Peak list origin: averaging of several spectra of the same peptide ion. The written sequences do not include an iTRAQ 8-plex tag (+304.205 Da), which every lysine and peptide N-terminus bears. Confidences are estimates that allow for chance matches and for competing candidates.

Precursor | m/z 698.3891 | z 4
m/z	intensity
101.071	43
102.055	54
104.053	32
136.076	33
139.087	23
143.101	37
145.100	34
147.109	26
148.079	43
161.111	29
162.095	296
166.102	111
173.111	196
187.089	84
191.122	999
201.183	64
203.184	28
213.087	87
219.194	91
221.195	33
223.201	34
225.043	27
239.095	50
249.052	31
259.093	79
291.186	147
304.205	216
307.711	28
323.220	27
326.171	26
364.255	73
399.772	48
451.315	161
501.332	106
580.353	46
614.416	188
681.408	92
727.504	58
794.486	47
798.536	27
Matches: {"PVILAADGSEPDLSQQALTEK": 0.90}
PTMs: only the fixed ones | Elemental formula: C108[13C]14H204N30[15N]2O41 | Calculated mass: 2789.5272 Da | Explained intensity: 21% | Bonds covered: 8 of 20 | Protein match: Leucine--tRNA ligase (leuS, P07813)
Fragment annotation: immonium Q 101.071, immonium E 102.055, y1 451.315, b2 501.332, y2 580.353, b3 614.416, y3 681.408, b4 727.504, y4 794.486, b5 798.536

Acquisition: The sample comes from Escherichia coli. These are HCD spectra.